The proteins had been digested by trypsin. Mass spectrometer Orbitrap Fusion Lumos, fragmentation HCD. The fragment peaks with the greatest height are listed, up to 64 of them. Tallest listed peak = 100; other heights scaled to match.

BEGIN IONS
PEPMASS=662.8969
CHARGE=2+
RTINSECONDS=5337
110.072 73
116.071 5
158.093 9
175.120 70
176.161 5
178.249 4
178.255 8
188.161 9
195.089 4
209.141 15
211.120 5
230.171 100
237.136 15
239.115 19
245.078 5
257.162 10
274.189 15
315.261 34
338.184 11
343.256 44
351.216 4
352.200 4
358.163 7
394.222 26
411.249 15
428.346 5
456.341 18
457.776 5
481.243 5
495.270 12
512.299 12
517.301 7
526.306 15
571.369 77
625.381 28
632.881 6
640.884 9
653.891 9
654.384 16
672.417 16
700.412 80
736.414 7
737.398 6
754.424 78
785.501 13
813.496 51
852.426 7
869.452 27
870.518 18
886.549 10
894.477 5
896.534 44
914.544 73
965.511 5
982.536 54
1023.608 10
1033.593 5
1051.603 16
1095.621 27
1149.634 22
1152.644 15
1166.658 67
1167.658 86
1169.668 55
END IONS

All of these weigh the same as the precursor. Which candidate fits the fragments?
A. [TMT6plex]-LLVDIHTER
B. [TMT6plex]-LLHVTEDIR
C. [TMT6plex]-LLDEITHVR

Answer C: [TMT6plex]-LLDEITHVR. Series b and y, matched ions: 5 for A, 5 for B and 16 for C.

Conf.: confident, 99%
Matched peaks: Imm-H at 110.072 | y1-NH3+ at 158.093 | y1+ at 175.120 | int. HV-CO at 209.141 | int. TH-CO at 211.120 | tag ion at 230.171 | int. HV at 237.136 | int. TH at 239.115 | int. DE at 245.078 | y2-NH3+ at 257.162 | y2+ at 274.189 | a1+ at 315.261 | int. THV at 338.184 | b1+ at 343.256 | int. ITH at 352.200 | int. LDE at 358.163 | y3-NH3+ at 394.222 | y3+ at 411.249 | a2+ at 428.346 | b2+ at 456.341 | int. EITH at 481.243 | y4-NH3+ at 495.270 | y4+ at 512.299 | b7-H2O++ at 517.301 | b7++ at 526.306 | b3+ at 571.369 | y5+ at 625.381 | precursor-H2O++ at 653.891 | precursor-NH3++ at 654.384 | a4+ at 672.417 | b4+ at 700.412 | y6-H2O+ at 736.414 | y6-NH3+ at 737.398 | y6+ at 754.424 | a5+ at 785.501 | b5+ at 813.496 | y7-NH3+ at 852.426 | y7+ at 869.452 | a6+ at 886.549 | b6-H2O+ at 896.534 | b6+ at 914.544 | y8-NH3+ at 965.511 | y8+ at 982.536 | a7+ at 1023.608 | b7-H2O+ at 1033.593 | b7+ at 1051.603